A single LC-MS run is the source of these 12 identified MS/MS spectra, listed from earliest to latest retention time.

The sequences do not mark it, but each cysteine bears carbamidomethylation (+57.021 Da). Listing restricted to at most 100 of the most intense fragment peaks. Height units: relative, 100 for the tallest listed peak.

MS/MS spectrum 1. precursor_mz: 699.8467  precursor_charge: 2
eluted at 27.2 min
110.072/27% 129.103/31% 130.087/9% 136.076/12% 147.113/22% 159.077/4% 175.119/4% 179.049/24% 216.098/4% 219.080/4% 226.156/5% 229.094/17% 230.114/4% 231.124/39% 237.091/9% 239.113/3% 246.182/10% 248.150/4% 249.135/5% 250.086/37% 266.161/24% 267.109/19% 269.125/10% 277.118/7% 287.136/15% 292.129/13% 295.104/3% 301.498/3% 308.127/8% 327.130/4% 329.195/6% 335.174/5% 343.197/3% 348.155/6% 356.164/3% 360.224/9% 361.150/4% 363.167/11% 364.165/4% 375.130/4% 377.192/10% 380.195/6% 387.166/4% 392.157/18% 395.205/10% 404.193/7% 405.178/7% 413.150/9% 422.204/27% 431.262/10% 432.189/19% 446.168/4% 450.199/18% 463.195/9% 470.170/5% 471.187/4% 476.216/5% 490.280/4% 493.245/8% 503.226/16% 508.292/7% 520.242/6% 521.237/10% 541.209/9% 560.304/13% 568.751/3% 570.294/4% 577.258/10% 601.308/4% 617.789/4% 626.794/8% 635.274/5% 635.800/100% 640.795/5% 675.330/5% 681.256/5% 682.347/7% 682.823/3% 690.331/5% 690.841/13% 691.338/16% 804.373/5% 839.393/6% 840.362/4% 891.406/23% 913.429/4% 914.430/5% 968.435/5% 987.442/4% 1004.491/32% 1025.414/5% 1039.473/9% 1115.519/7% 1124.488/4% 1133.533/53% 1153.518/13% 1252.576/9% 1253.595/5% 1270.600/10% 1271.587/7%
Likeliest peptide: KHELSEDEANVK, probability 0.99
Chemical formula: C58H95N17O23
Bond coverage: 11 of 11
Taxon: Gallus gallus
Residues whose order the peaks leave open: none
Marked peaks:
- 147.113: y1+ +K
- 246.182: y2+ +V
- 360.224: y3+ +N
- 431.262: y4+ +A
- 560.304: y5+ +E
- 675.330: y6+ +D
- 804.373: y7+ +E
- 891.406: y8+ +S
- 1004.491: y9+ +L
- 1133.533: y10+ +E
- 1270.600: y11+ +H
- 635.800: y11++
- 266.161: b2+ +KH
- 395.205: b3+ +E
- 508.292: b4+ +L
- 839.393: b7+ +SED
- 968.435: b8+ +E
- 1039.473: b9+ +A
- 520.242: b9++
- 1153.518: b10+ +N
- 577.258: b10++
- 1252.576: b11+ +V
- 626.794: b11++
- 129.103: y1-H2O+
- 130.087: y1-NH3+
- 343.197: y3-NH3+
- 1115.519: y10-H2O+
- 248.150: b2-H2O+
- 249.135: b2-NH3+
- 377.192: b3-H2O+
- 490.280: b4-H2O+
- 568.751: b10-NH3++
- 617.789: b11-H2O++
- 690.841: precursor-H2O++
- 691.338: precursor-NH3++
- 239.113: internal HE-CO
- 267.109: internal HE
- 380.195: internal HEL
- 110.072: imm. H

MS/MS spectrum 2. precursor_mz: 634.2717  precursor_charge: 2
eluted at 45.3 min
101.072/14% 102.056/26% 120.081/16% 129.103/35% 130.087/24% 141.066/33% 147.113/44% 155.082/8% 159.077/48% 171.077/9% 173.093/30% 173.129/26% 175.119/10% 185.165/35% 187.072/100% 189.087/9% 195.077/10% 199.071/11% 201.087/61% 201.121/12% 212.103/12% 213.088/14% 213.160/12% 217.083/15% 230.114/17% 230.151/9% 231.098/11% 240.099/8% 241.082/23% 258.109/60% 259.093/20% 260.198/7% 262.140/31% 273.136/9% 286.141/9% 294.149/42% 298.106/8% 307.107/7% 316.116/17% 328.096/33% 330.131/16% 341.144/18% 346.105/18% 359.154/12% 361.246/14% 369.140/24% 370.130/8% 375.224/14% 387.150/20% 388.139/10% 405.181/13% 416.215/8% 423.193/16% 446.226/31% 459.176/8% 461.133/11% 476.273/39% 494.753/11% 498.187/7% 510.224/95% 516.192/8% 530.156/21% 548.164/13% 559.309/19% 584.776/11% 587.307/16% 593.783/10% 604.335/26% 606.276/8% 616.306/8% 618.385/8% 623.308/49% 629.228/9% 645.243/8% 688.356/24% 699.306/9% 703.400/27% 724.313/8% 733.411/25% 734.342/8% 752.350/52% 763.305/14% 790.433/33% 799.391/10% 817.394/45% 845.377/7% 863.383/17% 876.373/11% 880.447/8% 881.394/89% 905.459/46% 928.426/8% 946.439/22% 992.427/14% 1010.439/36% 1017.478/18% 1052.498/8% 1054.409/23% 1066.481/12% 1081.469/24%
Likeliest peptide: ADAEEEISEM[Oxidation]K, probability 0.99
Chemical formula: C50H82N12O24S
Bond coverage: 9 of 10
Taxon: Gallus gallus
Residues whose order the peaks leave open: A1-D2
Marked peaks:
- 147.113: y1+ +K
- 294.149: y2+ +M[Oxidation]
- 423.193: y3+ +E
- 510.224: y4+ +S
- 623.308: y5+ +I
- 752.350: y6+ +E
- 881.394: y7+ +E
- 1010.439: y8+ +E
- 1081.469: y9+ +A
- 187.072: b2+ +AD
- 258.109: b3+ +A
- 387.150: b4+ +E
- 516.192: b5+ +E
- 645.243: b6+ +E
- 129.103: y1-H2O+
- 130.087: y1-NH3+
- 230.151: y2-CH4SO+
- 405.181: y3-H2O+
- 446.226: y4-CH4SO+
- 559.309: y5-CH4SO+
- 606.276: y5-NH3+
- 688.356: y6-CH4SO+
- 734.342: y6-H2O+
- 817.394: y7-CH4SO+
- 863.383: y7-H2O+
- 946.439: y8-CH4SO+
- 992.427: y8-H2O+
- 1017.478: y9-CH4SO+
- 240.099: b3-H2O+
- 369.140: b4-H2O+
- 498.187: b5-H2O+
- 159.077: a2+
- 230.114: a3+
- 298.106: internal DAE-H2O
- 316.116: internal DAE
- 330.131: internal AEE
- 388.139: internal EEE
- 459.176: internal AEEE
- 102.056: imm. E
Further peaks fit a co-eluting peptide: ESM[Oxidation]DSVQTLDK, 2+, precursor 634.79. Ions: b2+ 217.083, y2+ 262.140, y3+ 375.224, y4+ 476.273, y5+ 604.335, y6+ 703.400, y7+ 790.433, y8+ 905.459, y9+ 1052.498

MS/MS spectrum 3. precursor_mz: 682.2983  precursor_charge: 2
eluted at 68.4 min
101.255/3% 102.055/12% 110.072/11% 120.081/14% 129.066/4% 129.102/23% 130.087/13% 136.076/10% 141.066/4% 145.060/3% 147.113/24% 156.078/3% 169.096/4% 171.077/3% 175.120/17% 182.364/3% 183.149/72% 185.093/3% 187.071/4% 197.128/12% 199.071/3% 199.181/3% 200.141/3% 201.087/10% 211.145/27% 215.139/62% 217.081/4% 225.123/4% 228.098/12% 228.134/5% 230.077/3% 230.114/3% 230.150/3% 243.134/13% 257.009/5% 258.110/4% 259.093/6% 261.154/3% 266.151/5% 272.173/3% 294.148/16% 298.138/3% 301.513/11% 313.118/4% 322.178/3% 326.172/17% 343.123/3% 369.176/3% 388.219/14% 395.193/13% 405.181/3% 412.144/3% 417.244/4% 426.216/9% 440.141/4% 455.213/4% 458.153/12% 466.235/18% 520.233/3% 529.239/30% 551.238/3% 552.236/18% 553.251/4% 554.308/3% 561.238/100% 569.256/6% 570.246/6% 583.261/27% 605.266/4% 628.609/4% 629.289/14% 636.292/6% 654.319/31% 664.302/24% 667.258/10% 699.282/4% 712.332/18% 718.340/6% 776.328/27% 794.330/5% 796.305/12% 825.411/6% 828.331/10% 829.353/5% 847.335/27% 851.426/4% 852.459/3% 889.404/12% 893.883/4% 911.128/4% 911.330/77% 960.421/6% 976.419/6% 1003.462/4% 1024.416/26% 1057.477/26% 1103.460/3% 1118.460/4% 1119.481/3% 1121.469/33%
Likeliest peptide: ELPIDEDEEM[Oxidation]K, probability 0.99
Chemical formula: C56H90N12O25S
Bond coverage: 8 of 10
Residues whose order the peaks leave open: E1-L2
Marked peaks:
- 147.113: y1+ +K
- 294.148: y2+ +M[Oxidation]
- 552.236: y4+ +EE
- 667.258: y5+ +D
- 796.305: y6+ +E
- 911.330: y7+ +D
- 1024.416: y8+ +I
- 1121.469: y9+ +P
- 561.238: y9++
- 243.134: b2+ +EL
- 129.102: y1-H2O+
- 130.087: y1-NH3+
- 230.150: y2-CH4SO+
- 405.181: y3-H2O+
- 847.335: y7-CH4SO+
- 960.421: y8-CH4SO+
- 1103.460: y9-H2O+
- 529.239: y9-CH4SO++
- 225.123: b2-H2O+
- 322.178: b3-H2O+
- 102.055: a1+
- 215.139: a2+
- 326.172: internal PID
- 455.213: internal PIDE
- 570.246: internal PIDED
- 699.282: internal PIDEDE

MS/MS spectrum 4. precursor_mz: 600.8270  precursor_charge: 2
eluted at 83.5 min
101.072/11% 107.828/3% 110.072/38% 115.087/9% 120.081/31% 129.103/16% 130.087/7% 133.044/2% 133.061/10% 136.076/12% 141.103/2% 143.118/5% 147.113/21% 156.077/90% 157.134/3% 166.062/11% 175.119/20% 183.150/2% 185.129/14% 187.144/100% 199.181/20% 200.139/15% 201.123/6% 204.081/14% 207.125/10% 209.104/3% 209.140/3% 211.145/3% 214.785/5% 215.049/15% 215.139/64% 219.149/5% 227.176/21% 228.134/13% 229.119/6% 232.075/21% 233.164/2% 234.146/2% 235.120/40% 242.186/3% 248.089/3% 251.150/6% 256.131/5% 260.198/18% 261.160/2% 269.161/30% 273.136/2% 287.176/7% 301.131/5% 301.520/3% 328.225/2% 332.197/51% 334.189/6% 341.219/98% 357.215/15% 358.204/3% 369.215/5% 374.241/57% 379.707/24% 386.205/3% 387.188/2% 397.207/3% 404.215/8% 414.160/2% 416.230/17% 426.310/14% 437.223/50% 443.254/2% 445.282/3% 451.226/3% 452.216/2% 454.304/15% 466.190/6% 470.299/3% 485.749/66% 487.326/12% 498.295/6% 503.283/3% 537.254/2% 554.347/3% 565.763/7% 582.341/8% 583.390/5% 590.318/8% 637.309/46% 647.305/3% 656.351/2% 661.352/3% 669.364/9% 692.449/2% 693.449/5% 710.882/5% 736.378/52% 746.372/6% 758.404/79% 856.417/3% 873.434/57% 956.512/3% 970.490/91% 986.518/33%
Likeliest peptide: TLIDPASVQEK, probability 0.99
Chemical formula: C52H89N13O19
Bond coverage: 8 of 10
Taxon: Gallus gallus
Residues whose order the peaks leave open: T1-L2, Q9-E10
Marked peaks:
- 147.113: y1+ +K
- 404.215: y3+ +QE
- 503.283: y4+ +V
- 590.318: y5+ +S
- 661.352: y6+ +A
- 758.404: y7+ +P
- 379.707: y7++
- 873.434: y8+ +D
- 437.223: y8++
- 986.518: y9+ +I
- 215.139: b2+ +TL
- 328.225: b3+ +I
- 443.254: b4+ +D
- 129.103: y1-H2O+
- 130.087: y1-NH3+
- 386.205: y3-H2O+
- 387.188: y3-NH3+
- 187.144: a2+
- 256.131: internal PAS
- 397.207: internal IDPA
- 101.072: imm. Q
Further peaks fit a co-eluting peptide: ACPHVWFER, 2+, precursor 601.28. Ions: y1+ 175.119, b2+ 232.075, b4+ 466.190, y4+ 637.309, y5+ 736.378, y7+ 970.490

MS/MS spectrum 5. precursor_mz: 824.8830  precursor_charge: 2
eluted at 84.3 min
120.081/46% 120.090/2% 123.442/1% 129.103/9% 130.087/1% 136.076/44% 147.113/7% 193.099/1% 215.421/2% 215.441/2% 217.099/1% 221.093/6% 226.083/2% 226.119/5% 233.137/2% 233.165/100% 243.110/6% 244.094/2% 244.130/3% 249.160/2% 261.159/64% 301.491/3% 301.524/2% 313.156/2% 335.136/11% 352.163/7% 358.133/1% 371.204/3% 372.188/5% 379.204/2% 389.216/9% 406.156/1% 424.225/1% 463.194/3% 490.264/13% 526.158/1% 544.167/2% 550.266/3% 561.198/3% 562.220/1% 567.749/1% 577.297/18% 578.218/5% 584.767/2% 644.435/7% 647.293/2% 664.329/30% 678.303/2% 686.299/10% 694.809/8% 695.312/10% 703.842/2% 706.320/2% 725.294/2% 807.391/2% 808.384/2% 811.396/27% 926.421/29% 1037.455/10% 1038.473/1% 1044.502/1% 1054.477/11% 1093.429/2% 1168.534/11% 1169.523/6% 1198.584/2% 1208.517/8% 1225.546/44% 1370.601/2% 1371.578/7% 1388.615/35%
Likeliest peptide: FIYGNQDFSSTQNK, probability 0.99
Chemical formula: C73H105N19O25
Bond coverage: 12 of 13
Taxon: Gallus gallus
Residues whose order the peaks leave open: F1-I2
Marked peaks:
- 147.113: y1+ +K
- 389.216: y3+ +QN
- 490.264: y4+ +T
- 577.297: y5+ +S
- 664.329: y6+ +S
- 811.396: y7+ +F
- 926.421: y8+ +D
- 1054.477: y9+ +Q
- 1168.534: y10+ +N
- 584.767: y10++
- 1225.546: y11+ +G
- 694.809: y12++ +Y
- 261.159: b2+ +FI
- 424.225: b3+ +Y
- 1388.615: b12+
- 129.103: y1-H2O+
- 130.087: y1-NH3+
- 244.130: y2-NH3+
- 371.204: y3-H2O+
- 372.188: y3-NH3+
- 1037.455: y9-NH3+
- 1208.517: y11-NH3+
- 686.299: y12-NH3++
- 706.320: b6-NH3+
- 1370.601: b12-H2O+
- 1371.578: b12-NH3+
- 233.165: a2+
- 193.099: internal YG-CO
- 221.093: internal YG
- 243.110: internal NQ
- 244.094: internal QD
- 335.136: internal YGN
- 463.194: internal YGNQ
- 120.081: imm. F
- 136.076: imm. Y
- 695.312: y12++ iso1

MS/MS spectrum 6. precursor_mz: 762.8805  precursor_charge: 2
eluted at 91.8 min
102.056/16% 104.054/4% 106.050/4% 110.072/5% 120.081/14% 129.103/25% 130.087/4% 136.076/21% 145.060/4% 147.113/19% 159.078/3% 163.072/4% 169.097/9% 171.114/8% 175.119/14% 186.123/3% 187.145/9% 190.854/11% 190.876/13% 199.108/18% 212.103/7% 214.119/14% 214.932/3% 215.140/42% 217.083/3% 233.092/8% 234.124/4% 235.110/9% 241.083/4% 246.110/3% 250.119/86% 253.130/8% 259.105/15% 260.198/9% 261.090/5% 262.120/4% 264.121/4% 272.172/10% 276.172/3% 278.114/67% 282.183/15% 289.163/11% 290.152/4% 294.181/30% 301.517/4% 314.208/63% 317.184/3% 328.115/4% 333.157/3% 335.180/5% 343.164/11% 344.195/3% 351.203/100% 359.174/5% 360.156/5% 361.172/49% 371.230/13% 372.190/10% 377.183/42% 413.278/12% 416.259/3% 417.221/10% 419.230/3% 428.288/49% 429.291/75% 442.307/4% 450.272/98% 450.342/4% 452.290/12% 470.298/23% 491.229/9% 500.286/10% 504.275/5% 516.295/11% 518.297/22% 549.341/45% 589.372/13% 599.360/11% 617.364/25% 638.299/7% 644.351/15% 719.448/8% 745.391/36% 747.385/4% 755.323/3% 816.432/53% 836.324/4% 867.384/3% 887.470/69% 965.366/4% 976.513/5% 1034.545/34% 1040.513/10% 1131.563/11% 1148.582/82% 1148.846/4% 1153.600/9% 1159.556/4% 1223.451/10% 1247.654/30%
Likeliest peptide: NYVNFAATQVQNR, probability 0.99
Chemical formula: C66H101N21O21
Bond coverage: 11 of 12
Taxon: Gallus gallus
Residues whose order the peaks leave open: N1-Y2
Marked peaks:
- 175.119: y1+ +R
- 289.163: y2+ +N
- 417.221: y3+ +Q
- 516.295: y4+ +V
- 644.351: y5+ +Q
- 745.391: y6+ +T
- 816.432: y7+ +A
- 887.470: y8+ +A
- 1034.545: y9+ +F
- 1148.582: y10+ +N
- 1247.654: y11+ +V
- 278.114: b2+ +NY
- 377.183: b3+ +V
- 491.229: b4+ +N
- 638.299: b5+ +F
- 1131.563: y10-NH3+
- 261.090: b2-NH3+
- 359.174: b3-H2O+
- 360.156: b3-NH3+
- 250.119: a2+
- 290.152: internal FAA
- 333.157: internal NFA
- 372.190: internal AATQ
- 120.081: imm. F
- 136.076: imm. Y

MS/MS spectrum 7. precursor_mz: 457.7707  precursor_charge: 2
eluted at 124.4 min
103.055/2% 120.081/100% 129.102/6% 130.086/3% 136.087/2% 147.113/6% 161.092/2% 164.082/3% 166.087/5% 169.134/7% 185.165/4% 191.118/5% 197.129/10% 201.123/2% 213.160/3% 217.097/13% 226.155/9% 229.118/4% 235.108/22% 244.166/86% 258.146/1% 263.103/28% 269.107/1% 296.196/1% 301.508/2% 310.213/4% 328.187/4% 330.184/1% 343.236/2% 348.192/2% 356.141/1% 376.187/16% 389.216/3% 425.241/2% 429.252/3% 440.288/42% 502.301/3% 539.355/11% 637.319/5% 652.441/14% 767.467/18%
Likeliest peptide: FDLVPVPK, probability 0.99
Chemical formula: C45H71N9O11
Bond coverage: 7 of 7
Taxon: Gallus gallus
Residues whose order the peaks leave open: none
Marked peaks:
- 147.113: y1+ +K
- 244.166: y2+ +P
- 343.236: y3+ +V
- 440.288: y4+ +P
- 539.355: y5+ +V
- 652.441: y6+ +L
- 767.467: y7+ +D
- 263.103: b2+ +FD
- 376.187: b3+ +L
- 129.102: y1-H2O+
- 130.086: y1-NH3+
- 226.155: y2-H2O+
- 235.108: a2+
- 348.192: a3+
- 169.134: internal VP-CO
- 185.165: internal LV-CO
- 197.129: internal VP
- 201.123: internal DL-CO
- 213.160: internal LV
- 229.118: internal DL
- 296.196: internal VPV
- 310.213: internal LVP
- 328.187: internal DLV
- 425.241: internal DLVP
- 120.081: imm. F

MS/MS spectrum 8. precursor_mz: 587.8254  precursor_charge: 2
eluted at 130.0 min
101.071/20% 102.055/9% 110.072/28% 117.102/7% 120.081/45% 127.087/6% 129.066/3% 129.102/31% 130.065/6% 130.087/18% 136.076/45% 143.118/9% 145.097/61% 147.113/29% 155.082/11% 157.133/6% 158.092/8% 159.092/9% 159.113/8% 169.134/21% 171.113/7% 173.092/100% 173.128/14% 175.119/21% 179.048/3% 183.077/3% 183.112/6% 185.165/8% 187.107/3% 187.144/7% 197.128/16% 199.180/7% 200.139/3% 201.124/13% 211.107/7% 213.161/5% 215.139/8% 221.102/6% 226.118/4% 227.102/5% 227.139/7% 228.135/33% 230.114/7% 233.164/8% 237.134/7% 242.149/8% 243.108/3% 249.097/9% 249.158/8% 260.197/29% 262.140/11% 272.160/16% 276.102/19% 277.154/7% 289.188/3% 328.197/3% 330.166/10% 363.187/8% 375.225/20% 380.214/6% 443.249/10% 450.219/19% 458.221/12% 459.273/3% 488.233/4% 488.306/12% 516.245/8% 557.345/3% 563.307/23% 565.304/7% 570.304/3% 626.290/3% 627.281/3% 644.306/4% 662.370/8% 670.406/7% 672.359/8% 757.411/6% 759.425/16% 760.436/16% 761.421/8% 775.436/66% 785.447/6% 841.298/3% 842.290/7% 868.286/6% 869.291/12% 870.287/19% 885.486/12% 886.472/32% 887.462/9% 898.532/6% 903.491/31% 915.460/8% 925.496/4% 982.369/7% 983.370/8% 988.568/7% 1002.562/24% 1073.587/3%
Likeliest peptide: TAVQWTIDLK, probability 0.99
Chemical formula: C54H87N13O16
Bond coverage: 8 of 9
Taxon: Gallus gallus
Residues whose order the peaks leave open: W5-T6
Marked peaks:
- 147.113: y1+ +K
- 260.197: y2+ +L
- 375.225: y3+ +D
- 488.306: y4+ +I
- 775.436: y6+ +WT
- 903.491: y7+ +Q
- 1002.562: y8+ +V
- 1073.587: y9+ +A
- 173.092: b2+ +TA
- 272.160: b3+ +V
- 915.460: b8+
- 129.102: y1-H2O+
- 130.087: y1-NH3+
- 885.486: y7-H2O+
- 886.472: y7-NH3+
- 443.249: y7-H2O++
- 155.082: b2-H2O+
- 145.097: a2+
- 887.462: a8+
- 330.166: internal TID
- 516.245: internal WTID
- 101.071: imm. Q
- 159.092: imm. W

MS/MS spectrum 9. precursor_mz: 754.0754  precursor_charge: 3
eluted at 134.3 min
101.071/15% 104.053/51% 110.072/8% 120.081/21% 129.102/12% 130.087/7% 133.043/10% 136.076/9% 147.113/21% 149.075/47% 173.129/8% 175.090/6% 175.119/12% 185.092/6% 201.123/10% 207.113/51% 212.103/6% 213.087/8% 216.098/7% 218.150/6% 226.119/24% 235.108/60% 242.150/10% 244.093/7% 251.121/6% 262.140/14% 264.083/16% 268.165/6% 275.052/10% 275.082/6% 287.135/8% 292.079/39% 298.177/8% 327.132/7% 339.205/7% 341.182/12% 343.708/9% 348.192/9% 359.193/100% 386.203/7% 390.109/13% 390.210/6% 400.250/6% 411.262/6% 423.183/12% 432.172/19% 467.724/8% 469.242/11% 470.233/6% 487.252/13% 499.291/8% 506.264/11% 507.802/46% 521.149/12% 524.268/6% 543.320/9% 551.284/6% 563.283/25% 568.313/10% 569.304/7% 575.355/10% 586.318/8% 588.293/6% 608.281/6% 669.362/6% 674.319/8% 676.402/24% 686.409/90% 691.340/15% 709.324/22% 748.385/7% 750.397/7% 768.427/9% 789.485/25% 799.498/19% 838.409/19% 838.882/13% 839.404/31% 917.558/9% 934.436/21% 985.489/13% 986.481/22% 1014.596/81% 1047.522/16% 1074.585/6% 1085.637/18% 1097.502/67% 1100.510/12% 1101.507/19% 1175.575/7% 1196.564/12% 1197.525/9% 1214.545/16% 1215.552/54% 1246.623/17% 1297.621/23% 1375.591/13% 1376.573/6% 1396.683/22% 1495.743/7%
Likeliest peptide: NENIHTPGALQAPQLTSTVLR, probability 0.99
Chemical formula: C97H162N30O32
Bond coverage: 12 of 20
Taxon: Gallus gallus
Residues whose order the peaks leave open: N1-E2, N3-H5, P7-A9, S17-L20
Marked peaks:
- 175.119: y1+ +R
- 575.355: y5+
- 676.402: y6+ +T
- 789.485: y7+ +L
- 917.558: y8+ +Q
- 1014.596: y9+ +P
- 507.802: y9++
- 1085.637: y10+ +A
- 543.320: y10++
- 244.093: b2+ +NE
- 608.281: b5+ +NIH
- 709.324: b6+ +T
- 934.436: b9+ +PGA
- 467.724: b9++
- 1047.522: b10+ +L
- 524.268: b10++
- 1175.575: b11+ +Q
- 588.293: b11++
- 1246.623: b12+ +A
- 499.291: y9-NH3++
- 216.098: a2+
- 226.119: internal PGA
- 242.150: internal GAL
- 339.205: internal PQL
- 101.071: imm. Q
- 110.072: imm. H

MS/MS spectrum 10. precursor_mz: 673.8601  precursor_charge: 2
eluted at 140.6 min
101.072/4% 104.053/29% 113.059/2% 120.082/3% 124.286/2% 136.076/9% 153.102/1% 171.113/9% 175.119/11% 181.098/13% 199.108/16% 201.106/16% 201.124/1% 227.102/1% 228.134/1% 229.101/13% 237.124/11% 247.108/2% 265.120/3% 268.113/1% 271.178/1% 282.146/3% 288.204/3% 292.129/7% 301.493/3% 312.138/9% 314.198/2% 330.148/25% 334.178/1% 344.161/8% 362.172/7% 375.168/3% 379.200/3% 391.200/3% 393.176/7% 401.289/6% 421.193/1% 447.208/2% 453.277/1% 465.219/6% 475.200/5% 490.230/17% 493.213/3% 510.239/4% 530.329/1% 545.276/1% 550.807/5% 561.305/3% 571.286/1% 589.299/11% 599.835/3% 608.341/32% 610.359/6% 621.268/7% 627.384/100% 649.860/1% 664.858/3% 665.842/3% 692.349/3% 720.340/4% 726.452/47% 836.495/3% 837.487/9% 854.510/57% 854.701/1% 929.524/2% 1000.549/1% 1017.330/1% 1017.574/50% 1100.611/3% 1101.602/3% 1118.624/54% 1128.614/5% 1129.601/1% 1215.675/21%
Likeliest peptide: MPTYQVPEILR, probability 0.99
Chemical formula: C61H99N15O17S
Bond coverage: 10 of 10
Taxon: Gallus gallus
Residues whose order the peaks leave open: none
Marked peaks:
- 175.119: y1+ +R
- 288.204: y2+ +L
- 401.289: y3+ +I
- 530.329: y4+ +E
- 627.384: y5+ +P
- 314.198: y5++
- 726.452: y6+ +V
- 854.510: y7+ +Q
- 1017.574: y8+ +Y
- 1118.624: y9+ +T
- 1215.675: y10+ +P
- 608.341: y10++
- 229.101: b2+ +MP
- 330.148: b3+ +T
- 493.213: b4+ +Y
- 621.268: b5+ +Q
- 720.340: b6+ +V
- 271.178: y2-NH3+
- 610.359: y5-NH3+
- 836.495: y7-H2O+
- 837.487: y7-NH3+
- 1000.549: y8-NH3+
- 1100.611: y9-H2O+
- 1101.602: y9-NH3+
- 550.807: y9-H2O++
- 312.138: b3-H2O+
- 475.200: b4-H2O+
- 201.106: a2+
- 465.219: a4+
- 692.349: a6+
- 664.858: precursor-H2O++
- 171.113: internal PT-CO
- 181.098: internal PT-H2O
- 199.108: internal PT
- 227.102: internal PE
- 228.134: internal QV
- 237.124: internal TY-CO
- 247.108: internal TY-H2O
- 265.120: internal TY
- 292.129: internal YQ
- 344.161: internal PTY-H2O
- 362.172: internal PTY
- 375.168: internal TYQ-H2O
- 391.200: internal YQV
- 393.176: internal TYQ
- 490.230: internal PTYQ
- 589.299: internal PTYQV
- 101.072: imm. Q
- 104.053: imm. M
- 136.076: imm. Y

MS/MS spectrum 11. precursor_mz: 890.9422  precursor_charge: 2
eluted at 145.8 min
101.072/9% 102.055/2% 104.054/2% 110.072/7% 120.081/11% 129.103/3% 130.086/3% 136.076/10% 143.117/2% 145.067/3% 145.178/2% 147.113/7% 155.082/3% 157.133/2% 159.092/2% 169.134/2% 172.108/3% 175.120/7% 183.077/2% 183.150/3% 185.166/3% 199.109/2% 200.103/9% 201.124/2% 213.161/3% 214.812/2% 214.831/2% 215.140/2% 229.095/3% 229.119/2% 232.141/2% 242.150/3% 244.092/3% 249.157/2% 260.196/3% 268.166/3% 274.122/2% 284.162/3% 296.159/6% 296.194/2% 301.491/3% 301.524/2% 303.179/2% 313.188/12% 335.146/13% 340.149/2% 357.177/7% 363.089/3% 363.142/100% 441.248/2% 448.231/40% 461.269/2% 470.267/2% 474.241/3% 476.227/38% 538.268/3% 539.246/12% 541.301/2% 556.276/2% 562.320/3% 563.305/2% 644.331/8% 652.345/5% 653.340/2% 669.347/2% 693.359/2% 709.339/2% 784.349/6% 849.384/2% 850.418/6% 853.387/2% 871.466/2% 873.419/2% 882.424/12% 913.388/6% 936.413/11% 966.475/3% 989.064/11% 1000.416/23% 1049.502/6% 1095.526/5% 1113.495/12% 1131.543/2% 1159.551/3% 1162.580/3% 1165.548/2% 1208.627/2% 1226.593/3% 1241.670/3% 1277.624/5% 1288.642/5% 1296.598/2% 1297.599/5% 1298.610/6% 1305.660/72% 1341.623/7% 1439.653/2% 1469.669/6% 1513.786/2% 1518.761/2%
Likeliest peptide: [Gln->pyro-Glu]-QNHIPIELCMTSNIK, probability 0.99
Chemical formula: C76H125N21O24S2
Bond coverage: 10 of 14
Residues whose order the peaks leave open: Q1-H3, P5-I6, S12-N13
Marked peaks:
- 147.113: y1+ +K
- 260.196: y2+ +I
- 461.269: y4+ +SN
- 562.320: y5+ +T
- 693.359: y6+ +M
- 853.387: y7+ +C
- 966.475: y8+ +L
- 1095.526: y9+ +E
- 1305.660: y11+ +PI
- 653.340: y11++
- 363.142: b3+ +[Gln->pyro-Glu]-QNH
- 476.227: b4+ +I
- 129.103: y1-H2O+
- 130.086: y1-NH3+
- 1288.642: y11-NH3+
- 644.331: y11-H2O++
- 669.347: b6-NH3+
- 335.146: a3+
- 448.231: a4+
- 882.424: precursor-NH3++
- 274.122: internal LC
- 101.072: imm. Q
- 102.055: imm. E
- 104.054: imm. M
- 110.072: imm. H

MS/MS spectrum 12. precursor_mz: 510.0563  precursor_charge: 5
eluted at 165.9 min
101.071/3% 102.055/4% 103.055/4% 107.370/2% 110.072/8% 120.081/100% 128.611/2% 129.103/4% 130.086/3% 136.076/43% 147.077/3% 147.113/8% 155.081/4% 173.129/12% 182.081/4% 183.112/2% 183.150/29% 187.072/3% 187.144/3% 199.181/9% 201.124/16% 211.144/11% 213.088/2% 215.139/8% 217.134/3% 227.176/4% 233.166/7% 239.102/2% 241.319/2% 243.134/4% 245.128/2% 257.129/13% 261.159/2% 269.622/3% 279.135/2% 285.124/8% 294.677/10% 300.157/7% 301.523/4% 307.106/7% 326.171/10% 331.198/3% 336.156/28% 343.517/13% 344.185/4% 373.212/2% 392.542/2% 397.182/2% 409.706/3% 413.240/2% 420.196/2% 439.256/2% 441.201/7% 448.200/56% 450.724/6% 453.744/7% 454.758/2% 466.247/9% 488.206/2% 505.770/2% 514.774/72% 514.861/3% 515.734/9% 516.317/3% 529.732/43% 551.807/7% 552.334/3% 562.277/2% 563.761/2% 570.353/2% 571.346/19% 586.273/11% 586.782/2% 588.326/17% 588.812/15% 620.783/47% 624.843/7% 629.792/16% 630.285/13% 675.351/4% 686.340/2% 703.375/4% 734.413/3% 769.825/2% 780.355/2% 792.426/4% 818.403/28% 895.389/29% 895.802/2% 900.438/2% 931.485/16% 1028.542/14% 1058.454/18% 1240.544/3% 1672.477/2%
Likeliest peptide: HREDIEDYISLFPLDDTRPSK, probability 0.99
Chemical formula: C112H172N30O38
Bond coverage: 14 of 20
Taxon: Gallus gallus
Residues whose order the peaks leave open: H1-D4, I5-E6, T17-R18, P19-S20
Marked peaks:
- 147.113: y1+ +K
- 331.198: y3+ +PS
- 294.677: y5++ +TR
- 703.375: y6+ +D
- 818.403: y7+ +D
- 409.706: y7++
- 931.485: y8+ +L
- 466.247: y8++
- 1028.542: y9+ +P
- 514.774: y9++
- 343.517: y9+++
- 392.542: y10+++ +F
- 269.622: b4++
- 780.355: b6+ +IE
- 895.389: b7+ +D
- 448.200: b7++
- 1058.454: b8+ +Y
- 529.732: b8++
- 586.273: b9++ +I
- 629.792: b10++ +S
- 420.196: b10+++
- 686.340: b11++ +L
- 129.103: y1-H2O+
- 130.086: y1-NH3+
- 505.770: y9-H2O++
- 620.783: b10-H2O++
- 173.129: internal IS-CO
- 183.112: internal IS-H2O
- 183.150: internal PL-CO
- 201.124: internal IS
- 211.144: internal PL
- 215.139: internal IE-CO
- 217.134: internal FP-CO
- 233.166: internal LF-CO
- 243.134: internal IE
- 245.128: internal FP
- 261.159: internal LF
- 326.171: internal PLD
- 441.201: internal PLDD
- 102.055: imm. E
- 110.072: imm. H
- 120.081: imm. F
- 136.076: imm. Y

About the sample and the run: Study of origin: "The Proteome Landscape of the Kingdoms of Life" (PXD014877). Sample conditions: organism: Gallus gallus; fraction: high-pH fraction 7. For digestion, trypsin was used. The mass spectrometer used was Q Exactive, with HCD as the fragmentation method.